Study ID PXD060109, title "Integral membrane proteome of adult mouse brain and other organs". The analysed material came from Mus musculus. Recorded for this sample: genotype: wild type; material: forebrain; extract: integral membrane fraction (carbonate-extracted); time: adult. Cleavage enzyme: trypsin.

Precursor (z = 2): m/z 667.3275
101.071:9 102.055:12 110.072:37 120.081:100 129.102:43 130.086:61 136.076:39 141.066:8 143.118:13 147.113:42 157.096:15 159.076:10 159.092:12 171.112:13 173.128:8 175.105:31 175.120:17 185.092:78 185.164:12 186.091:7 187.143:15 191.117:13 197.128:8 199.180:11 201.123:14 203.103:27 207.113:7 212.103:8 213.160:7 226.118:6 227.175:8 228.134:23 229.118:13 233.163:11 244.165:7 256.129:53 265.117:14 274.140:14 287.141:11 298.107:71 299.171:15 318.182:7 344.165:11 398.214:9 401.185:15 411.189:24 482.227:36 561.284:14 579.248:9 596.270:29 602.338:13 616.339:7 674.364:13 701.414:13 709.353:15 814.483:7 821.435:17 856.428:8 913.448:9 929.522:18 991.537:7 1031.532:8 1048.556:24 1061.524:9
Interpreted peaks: y(1) (147.113); y(2) (298.107); y(3) (411.189); y(4) (482.227); y(5) (596.270); y(6) (709.353); y(7) (856.428); y(8) (913.448); b(2) (203.103); b(3) (274.140); y(1)-H2O (129.102); y(1)-NH3 (130.086); y(5)-NH3 (579.248); b(2)-H2O (185.092); b(3)-H2O (256.129); a(2) (175.105); LN internal (228.134); LNA internal (299.171); GFL internal (318.182); immonium F (120.081)
Best match: TTAFGFLNALC[Trioxidation]K, 0.90
Modifications: trioxidation on C11
Elemental formula: C59H92N14O19S
Precursor error: +1.5 ppm
Bond coverage: 10 of 11
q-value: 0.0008
Protein: Synaptic vesicle glycoprotein 2A (Sv2a, Q9JIS5)
Measured neutral mass: 1332.640 Da